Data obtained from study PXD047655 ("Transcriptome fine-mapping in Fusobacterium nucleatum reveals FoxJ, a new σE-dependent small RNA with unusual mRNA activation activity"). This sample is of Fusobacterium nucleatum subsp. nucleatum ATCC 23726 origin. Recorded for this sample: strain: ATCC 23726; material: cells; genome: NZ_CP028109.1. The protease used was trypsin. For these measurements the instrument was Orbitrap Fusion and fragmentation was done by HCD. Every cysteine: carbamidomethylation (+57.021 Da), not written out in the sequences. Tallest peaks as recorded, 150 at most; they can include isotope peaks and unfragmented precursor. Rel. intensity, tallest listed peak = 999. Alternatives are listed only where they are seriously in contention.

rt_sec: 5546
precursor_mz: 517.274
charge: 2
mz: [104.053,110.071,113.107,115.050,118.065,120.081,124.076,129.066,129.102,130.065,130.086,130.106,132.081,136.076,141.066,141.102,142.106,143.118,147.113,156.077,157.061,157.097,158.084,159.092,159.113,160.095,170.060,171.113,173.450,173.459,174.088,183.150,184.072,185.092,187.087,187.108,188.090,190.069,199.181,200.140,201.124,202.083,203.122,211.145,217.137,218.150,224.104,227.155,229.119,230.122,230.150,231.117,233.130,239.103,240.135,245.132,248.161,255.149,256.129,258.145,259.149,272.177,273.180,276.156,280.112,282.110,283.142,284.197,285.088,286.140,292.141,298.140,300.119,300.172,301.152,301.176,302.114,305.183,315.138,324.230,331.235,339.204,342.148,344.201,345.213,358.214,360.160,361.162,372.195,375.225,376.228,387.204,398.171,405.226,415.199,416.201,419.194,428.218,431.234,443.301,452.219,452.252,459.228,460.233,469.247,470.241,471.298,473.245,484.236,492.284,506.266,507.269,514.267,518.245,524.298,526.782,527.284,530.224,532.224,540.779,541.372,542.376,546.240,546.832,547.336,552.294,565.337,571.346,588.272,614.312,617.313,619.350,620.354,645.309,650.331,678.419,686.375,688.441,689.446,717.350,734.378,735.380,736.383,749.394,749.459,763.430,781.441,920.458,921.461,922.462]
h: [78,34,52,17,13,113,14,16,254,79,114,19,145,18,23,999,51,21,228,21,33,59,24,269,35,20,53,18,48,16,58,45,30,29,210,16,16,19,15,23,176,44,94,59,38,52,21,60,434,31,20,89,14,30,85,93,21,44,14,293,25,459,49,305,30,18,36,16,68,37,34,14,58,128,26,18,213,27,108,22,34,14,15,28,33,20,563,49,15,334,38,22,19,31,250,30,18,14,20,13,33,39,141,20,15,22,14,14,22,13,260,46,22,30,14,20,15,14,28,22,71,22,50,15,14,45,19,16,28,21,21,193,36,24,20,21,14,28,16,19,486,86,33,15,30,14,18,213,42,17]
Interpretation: LWDIMVEK
ID confidence: 0.99
Other candidates: nothing close
Monoisotopic mass: 1032.5314 Da
Matched intensity: 49%
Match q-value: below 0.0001
Taxon: Fusobacterium nucleatum
Observed mass: 1032.533 Da
Residues whose order the peaks leave open: none
Assignments: 147.113 is y1+, 276.156 is y2+, 375.225 is y3+, 506.266 is y4+, 619.350 is y5+, 734.378 is y6+, 920.458 is y7+, 300.172 is b2+, 415.199 is b3+, 129.102 is y1-H2O+, 130.086 is y1-NH3+, 258.145 is y2-H2O+, 717.350 is y6-NH3+, 452.219 is y7-NH3++, 272.177 is a2+, 387.204 is a3+, 344.201 is internal IMV, 360.160 is internal DIM, 459.228 is internal DIMV, 473.245 is internal IMVE, 546.240 is internal WDIM, 104.053 is imm M, 159.092 is imm W, 130.106 is y1-H2O+ iso1, 160.095 is imm W iso1, 259.149 is y2-H2O+ iso1, 273.180 is a2+ iso1, 301.176 is b2+ iso1, 361.162 is internal DIM iso1, 376.228 is y3+ iso1, 416.201 is b3+ iso1, 460.233 is internal DIMV iso1, 507.269 is y4+ iso1, 620.354 is y5+ iso1, 735.380 is y6+ iso1, 736.383 is y6+ iso2, 921.461 is y7+ iso1, 922.462 is y7+ iso2
Looks chimeric with: NSVPSDFTKPGHIFPLIAK [z=4] - 202.083 is b2+, 218.150 is y2+, 301.152 is b3+, 331.235 is y3+, 541.372 is y5+, 688.441 is y6+